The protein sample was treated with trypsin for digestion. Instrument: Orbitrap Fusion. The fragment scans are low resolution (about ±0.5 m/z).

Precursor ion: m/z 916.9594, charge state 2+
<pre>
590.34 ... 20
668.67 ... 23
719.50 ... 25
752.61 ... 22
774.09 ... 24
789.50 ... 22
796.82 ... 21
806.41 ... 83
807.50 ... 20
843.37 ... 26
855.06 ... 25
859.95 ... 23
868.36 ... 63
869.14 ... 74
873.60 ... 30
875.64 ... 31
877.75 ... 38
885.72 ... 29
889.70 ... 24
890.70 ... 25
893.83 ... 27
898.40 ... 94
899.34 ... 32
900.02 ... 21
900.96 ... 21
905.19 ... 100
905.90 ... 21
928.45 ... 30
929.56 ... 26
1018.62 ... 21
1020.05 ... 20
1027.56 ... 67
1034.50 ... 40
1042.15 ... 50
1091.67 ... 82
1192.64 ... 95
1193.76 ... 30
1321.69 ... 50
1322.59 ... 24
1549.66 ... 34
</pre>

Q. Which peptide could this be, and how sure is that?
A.
#1 IAVDLETGEVSENTEVK (99%)

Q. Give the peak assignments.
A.
590.34 → y5
719.50 → y6
789.50 → y7-NH3
806.41 → y7
807.50 → y7 isotope
905.19 → y8
928.45 → b9
1027.56 → b10
1034.50 → y9
1091.67 → y10
1192.64 → y11
1193.76 → y11 isotope
1321.69 → y12
1322.59 → y12 isotope
1549.66 → y14

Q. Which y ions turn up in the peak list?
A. y5, y6, y7, y8, y9, y10, y11, y12 and y14.

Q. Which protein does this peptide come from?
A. glutamate synthase (ferredoxin) (KP509_38G027700, A0A8T2Q2J3), residues 493 to 509.